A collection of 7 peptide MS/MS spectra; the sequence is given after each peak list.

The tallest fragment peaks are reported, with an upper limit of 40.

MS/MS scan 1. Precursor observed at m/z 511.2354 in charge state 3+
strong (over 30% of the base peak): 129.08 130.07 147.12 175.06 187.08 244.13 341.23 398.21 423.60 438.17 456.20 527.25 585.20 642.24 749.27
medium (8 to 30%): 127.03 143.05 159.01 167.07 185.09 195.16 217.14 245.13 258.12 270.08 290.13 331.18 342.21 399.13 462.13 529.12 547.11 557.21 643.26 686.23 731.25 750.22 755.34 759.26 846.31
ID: [Dehydrated]-ESKEETPGTEWEK
Estimated confidence: 99%
Theoretical neutral mass: 1530.6838 Da
Matched intensity: 36%
Protein's organism: Mus musculus
Peaks accounted for: 129.08 is y1-H2O, 147.12 is y1, 159.01 is W immonium, 258.12 is y2-H2O, 423.60 is y7^2, 438.17 is b4-H2O, 456.20 is b4, 462.13 is y3, 557.21 is a5, 585.20 is b5, 686.23 is b6, 731.25 is y6-H2O, 749.27 is y6, 846.31 is y7

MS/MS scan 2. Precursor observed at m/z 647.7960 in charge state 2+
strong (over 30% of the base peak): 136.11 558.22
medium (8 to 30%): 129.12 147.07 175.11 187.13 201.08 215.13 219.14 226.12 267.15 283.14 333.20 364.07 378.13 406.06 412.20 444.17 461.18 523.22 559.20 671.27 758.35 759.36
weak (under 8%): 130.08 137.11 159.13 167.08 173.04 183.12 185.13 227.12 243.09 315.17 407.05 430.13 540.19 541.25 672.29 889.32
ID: [Ammonia-loss]-QMYMSLPQGEK
Estimated confidence: 99%
Theoretical neutral mass: 1293.5733 Da
Matched intensity: 70%
Protein's organism: Mus musculus
Peaks accounted for: 129.12 is y1-H2O, 136.11 is Y immonium, 147.07 is y1, 215.13 is a2, 226.12 is b2-NH3, 243.09 is b2, 315.17 is y3-H2O, 333.20 is y3, 378.13 is a3, 406.06 is b3, 407.05 is b3+i, 444.17 is y4-NH3, 461.18 is y4, 540.19 is y5-H2O, 558.22 is y5, 559.20 is y5+i, 671.27 is y6, 758.35 is y7, 759.36 is y7+i, 889.32 is y8

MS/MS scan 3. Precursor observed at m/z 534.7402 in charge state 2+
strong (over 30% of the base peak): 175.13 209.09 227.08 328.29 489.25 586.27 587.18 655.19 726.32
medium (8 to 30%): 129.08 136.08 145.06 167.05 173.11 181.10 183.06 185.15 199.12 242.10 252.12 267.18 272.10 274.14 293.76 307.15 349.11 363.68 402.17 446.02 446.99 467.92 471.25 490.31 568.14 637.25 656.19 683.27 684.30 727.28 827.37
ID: [Acetyl]-TTAS[Phospho]PSQVR
Estimated confidence: 98%
Theoretical neutral mass: 1067.4649 Da
Matched intensity: 65%
Protein's organism: Mus musculus
Peaks accounted for: 175.13 is y1, 227.08 is b2-H2O, 274.14 is y2, 293.76 is y5^2, 328.29 is y6-H3PO4^2, 363.68 is y7-H3PO4^2, 402.17 is y3, 471.25 is y4-H2O, 489.25 is y4, 490.31 is y4+i, 586.27 is y5, 587.18 is y5+i, 655.19 is y6-H3PO4, 656.19 is y6-H3PO4+i, 726.32 is y7-H3PO4, 727.28 is y7-H3PO4+i, 827.37 is y8-H3PO4

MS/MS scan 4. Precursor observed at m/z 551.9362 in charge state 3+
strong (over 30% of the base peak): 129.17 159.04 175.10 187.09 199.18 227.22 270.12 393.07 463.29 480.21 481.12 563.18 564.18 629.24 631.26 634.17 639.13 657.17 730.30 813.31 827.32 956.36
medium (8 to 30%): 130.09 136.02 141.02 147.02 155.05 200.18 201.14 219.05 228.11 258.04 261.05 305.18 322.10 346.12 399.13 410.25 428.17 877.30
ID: ELREELGEAM[Oxidation]SAFR
Estimated confidence: 99%
Theoretical neutral mass: 1652.7828 Da
Matched intensity: 32%
Protein's organism: Mus musculus
Peaks accounted for: 175.10 is y1, 305.18 is y2-NH3 or y5-H2O^2, 322.10 is y2, 393.07 is y3, 399.13 is b3, 480.21 is y4, 481.12 is y4+i, 631.26 is b11^2, 657.17 is b5, 827.32 is y7 or b7, 956.36 is b8

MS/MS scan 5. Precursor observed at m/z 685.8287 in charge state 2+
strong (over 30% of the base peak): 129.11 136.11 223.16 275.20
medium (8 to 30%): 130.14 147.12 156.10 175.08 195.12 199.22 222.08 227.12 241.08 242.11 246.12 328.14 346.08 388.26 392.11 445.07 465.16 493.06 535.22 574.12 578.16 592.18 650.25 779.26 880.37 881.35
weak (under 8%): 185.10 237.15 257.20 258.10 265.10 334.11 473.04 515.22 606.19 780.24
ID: [Ammonia-loss]-QESYTEDFIKK
Estimated confidence: 99%
Theoretical neutral mass: 1369.6402 Da
Matched intensity: 58%
Protein's organism: Mus musculus
Peaks accounted for: 129.11 is y1-H2O, 136.11 is Y immonium, 147.12 is y1, 223.16 is b2-H2O, 241.08 is b2, 257.20 is y2-H2O, 275.20 is y2, 328.14 is b3, 388.26 is y3, 473.04 is b4-H2O, 535.22 is y4, 574.12 is b5-H2O, 592.18 is b5, 650.25 is y5, 779.26 is y6, 880.37 is y7, 881.35 is y7+i

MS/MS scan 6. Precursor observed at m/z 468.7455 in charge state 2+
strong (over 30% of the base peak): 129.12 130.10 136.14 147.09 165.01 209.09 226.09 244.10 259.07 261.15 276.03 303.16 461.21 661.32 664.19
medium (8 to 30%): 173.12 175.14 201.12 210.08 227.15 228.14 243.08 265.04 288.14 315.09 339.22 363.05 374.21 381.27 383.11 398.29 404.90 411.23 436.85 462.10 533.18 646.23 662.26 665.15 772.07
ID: M[Oxidation]QSLSLNK
Estimated confidence: 90%
Could also be: KM[Oxidation]GAEKEK 5%
Theoretical neutral mass: 935.4746 Da
Matched intensity: 39%
Peaks accounted for for the leading candidate: 129.12 is y1-H2O, 147.09 is y1, 243.08 is y2-H2O, 244.10 is y2-NH3, 259.07 is b2-NH3, 261.15 is y2, 276.03 is b2, 363.05 is b3, 374.21 is y3, 461.21 is y4, 462.10 is y4+i, 661.32 is y6, 662.26 is y6+i

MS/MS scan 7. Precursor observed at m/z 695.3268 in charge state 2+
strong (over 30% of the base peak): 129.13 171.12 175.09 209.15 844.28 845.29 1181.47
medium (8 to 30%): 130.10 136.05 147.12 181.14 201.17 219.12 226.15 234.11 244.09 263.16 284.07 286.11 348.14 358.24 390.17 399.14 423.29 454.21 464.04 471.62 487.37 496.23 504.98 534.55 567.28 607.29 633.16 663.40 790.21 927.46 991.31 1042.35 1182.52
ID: LGLDM[Oxidation]PNQDQSR
Estimated confidence: 99%
Theoretical neutral mass: 1388.6354 Da
Matched intensity: 38%
Protein's organism: Mus musculus
Peaks accounted for: 171.12 is b2, 175.09 is y1, 244.09 is y2-H2O, 284.07 is b3, 390.17 is y3, 399.14 is b4, 496.23 is y8^2, 504.98 is y4, 633.16 is y5, 844.28 is y7, 845.29 is y7+i, 991.31 is y8

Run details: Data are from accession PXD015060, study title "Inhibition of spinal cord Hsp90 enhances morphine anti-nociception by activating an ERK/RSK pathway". Taxon: Mus musculus. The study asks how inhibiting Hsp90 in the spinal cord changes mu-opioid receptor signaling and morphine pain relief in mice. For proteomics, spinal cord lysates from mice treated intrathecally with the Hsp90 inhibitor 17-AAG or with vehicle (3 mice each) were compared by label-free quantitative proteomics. Instrument: Orbitrap Fusion Lumos. Fragments were measured at unit resolution, so match them within 0.5 m/z.